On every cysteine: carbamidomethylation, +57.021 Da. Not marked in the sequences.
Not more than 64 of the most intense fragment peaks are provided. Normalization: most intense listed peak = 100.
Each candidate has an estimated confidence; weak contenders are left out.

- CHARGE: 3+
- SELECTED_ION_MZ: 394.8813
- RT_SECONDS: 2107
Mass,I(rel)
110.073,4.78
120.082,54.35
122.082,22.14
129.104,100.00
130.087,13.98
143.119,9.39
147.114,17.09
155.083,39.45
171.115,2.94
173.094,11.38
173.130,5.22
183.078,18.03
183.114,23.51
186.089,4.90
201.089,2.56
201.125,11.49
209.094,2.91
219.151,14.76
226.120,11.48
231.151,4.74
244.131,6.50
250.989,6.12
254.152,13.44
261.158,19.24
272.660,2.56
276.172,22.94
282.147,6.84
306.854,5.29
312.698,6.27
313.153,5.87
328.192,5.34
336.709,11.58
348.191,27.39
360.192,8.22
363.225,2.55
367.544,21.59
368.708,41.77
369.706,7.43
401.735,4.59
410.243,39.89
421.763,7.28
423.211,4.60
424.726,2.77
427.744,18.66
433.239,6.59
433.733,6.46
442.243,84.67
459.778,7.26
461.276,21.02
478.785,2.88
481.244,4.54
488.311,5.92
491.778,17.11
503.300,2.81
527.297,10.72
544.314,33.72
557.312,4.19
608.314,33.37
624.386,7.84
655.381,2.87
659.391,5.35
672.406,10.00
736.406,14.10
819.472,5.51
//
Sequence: EAVFKM[+15.9949]LSNK
Match confidence: 0.99
Modifications: oxidation on M6
Theoretical neutral mass: 1181.6114 Da
Error: +9.0 ppm
Matched intensity: 74%
Neutral mass: 1181.622 Da
Order not fixed by the main ion series: none
Ion assignments:
- 120.082: immonium F
- 129.104: y1-H2O
- 130.087: y1-NH3
- 143.119: internal AV-CO
- 147.114: y1
- 171.115: internal AV
- 173.094: a2
- 173.130: internal LS-CO
- 183.078: b2-H2O
- 183.114: internal LS-H2O
- 201.089: b2
- 201.125: internal LS
- 244.131: y2-NH3
- 261.158: y2
- 276.172: internal FK
- 282.147: b3-H2O
- 336.709: y6-CH4SO++
- 348.191: y3
- 360.192: y6-NH3++
- 368.708: y6++
- 410.243: y7-CH4SO++
- 423.211: internal FKM[+15.9949]
- 433.239: y7-H2O++
- 433.733: y7-NH3++
- 442.243: y7++
- 459.778: y8-CH4SO++
- 461.276: y4
- 491.778: y8++
- 527.297: y9++
- 544.314: y5-CH4SO
- 557.312: b5-H2O
- 608.314: y5
- 672.406: y6-CH4SO
- 736.406: y6

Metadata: Organism of origin: Homo sapiens. Proteins were subjected to digestion with trypsin. The fragmentation method was HCD.